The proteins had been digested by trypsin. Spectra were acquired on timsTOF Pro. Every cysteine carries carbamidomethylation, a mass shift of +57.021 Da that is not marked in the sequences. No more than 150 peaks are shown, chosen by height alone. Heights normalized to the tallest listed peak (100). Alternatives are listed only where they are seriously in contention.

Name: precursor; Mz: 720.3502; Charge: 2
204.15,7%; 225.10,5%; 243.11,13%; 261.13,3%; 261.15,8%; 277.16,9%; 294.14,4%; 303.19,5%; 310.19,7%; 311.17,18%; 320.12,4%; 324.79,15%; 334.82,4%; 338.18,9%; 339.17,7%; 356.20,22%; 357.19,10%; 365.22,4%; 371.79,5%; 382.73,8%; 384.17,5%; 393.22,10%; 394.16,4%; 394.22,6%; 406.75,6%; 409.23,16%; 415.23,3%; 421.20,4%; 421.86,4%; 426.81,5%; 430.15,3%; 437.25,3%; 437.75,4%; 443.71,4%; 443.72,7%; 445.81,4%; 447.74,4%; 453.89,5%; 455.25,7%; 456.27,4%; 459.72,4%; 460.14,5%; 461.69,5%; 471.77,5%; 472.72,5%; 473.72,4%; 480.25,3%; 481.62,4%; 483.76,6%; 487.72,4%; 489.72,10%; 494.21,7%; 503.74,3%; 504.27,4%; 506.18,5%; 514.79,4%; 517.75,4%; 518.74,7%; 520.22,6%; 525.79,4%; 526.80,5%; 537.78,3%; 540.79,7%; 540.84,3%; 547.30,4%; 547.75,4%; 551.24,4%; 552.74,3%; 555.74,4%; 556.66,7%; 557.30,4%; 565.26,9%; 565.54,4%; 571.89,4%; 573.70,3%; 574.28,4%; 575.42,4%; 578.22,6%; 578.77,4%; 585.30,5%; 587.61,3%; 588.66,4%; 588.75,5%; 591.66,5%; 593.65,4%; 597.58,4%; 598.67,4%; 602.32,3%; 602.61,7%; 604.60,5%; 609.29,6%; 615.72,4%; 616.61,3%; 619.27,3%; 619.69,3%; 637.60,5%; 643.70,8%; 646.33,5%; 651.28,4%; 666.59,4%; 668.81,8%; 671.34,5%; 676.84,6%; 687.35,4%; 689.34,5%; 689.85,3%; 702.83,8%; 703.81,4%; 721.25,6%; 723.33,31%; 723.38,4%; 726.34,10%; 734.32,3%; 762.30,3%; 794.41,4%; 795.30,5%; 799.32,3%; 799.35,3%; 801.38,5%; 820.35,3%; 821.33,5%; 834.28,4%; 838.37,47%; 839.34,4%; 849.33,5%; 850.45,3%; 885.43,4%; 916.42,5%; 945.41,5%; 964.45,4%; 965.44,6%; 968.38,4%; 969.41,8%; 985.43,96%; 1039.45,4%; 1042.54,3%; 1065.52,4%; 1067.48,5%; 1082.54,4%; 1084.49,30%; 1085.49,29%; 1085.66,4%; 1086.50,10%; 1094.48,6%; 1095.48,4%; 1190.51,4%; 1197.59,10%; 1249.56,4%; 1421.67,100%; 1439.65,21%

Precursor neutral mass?
1438.686 Da = 2 × (m/z − 1.00728).

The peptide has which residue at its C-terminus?
R = arginine.

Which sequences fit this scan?
#1 QNIVFDNEAYAR (confidence 0.99)

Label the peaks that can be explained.
225.10 -> b2-H2O, 243.11 -> b2, 338.18 -> b3-H2O, 339.17 -> b3-NH3, 356.20 -> b3, 409.23 -> y3, 430.15 -> internal DNEA, 437.25 -> b4-H2O, 455.25 -> b4, 480.25 -> y4, 506.18 -> internal FDNE, 585.30 -> b5-NH3, 602.32 -> b5, 609.29 -> y5, 723.33 -> y6, 820.35 -> y7-H2O, 821.33 -> y7-NH3, 838.37 -> y7, 985.43 -> y8, 1067.48 -> y9-NH3, 1084.49 -> y9, 1085.49 -> y9 13C, 1086.50 -> y9 13C2, 1197.59 -> y10

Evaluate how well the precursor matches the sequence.
Theoretical m/z = 720.3493, thus error = +1.2 ppm.